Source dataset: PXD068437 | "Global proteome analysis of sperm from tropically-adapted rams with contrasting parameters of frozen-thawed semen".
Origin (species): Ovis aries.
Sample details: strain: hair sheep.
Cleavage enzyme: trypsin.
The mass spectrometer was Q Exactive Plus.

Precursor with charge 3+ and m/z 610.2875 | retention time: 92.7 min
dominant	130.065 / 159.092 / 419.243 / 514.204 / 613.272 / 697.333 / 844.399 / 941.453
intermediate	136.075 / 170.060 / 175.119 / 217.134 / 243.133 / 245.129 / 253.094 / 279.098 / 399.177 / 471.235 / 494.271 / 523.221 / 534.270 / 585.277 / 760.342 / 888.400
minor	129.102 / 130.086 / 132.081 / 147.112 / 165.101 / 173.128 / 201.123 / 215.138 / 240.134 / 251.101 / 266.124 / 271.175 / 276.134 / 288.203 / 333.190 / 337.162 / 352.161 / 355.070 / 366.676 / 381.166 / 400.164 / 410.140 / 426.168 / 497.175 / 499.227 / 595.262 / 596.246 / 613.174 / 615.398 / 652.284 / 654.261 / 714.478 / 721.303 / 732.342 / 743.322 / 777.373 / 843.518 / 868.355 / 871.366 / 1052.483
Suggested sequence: NFHDVFQPFYDMIR (secure)
Modified residues: none
Theoretical neutral mass: 1827.8403 Da
Precursor error: +0.2 ppm
Intensity explained: 73%
Bonds covered: 11 of 13
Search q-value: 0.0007
Precursor neutral mass: 1827.841 Da
Termini: one end was not made by the enzyme
Residues the ladder does not order: N1-H3
Peak identities: {"imm(Y)": 136.075, "y1": 175.119, "internal PF-28": 217.134, "internal PF": 245.129, "internal YD-28": 251.101, "internal HD": 253.094, "y2-17": 271.175, "internal FQ": 276.134, "internal YD": 279.098, "y2": 288.203, "internal HDV": 352.161, "b3-18": 381.166, "b3": 399.177, "internal FHD": 400.164, "internal YDM": 410.140, "y3": 419.243, "internal FYD": 426.168, "y7^2+": 471.235, "b4-17": 497.175, "internal FHDV": 499.227, "b4": 514.204, "internal PFYD": 523.221, "y4": 534.270, "a5": 585.277, "b5-18": 595.262, "b5-17": 596.246, "b5": 613.272, "internal PFYDM": 654.261, "y5": 697.333, "a6": 732.342, "b6": 760.342, "y6": 844.399, "b7-17": 871.366, "b7": 888.400, "y7": 941.453, "y8-17": 1052.483}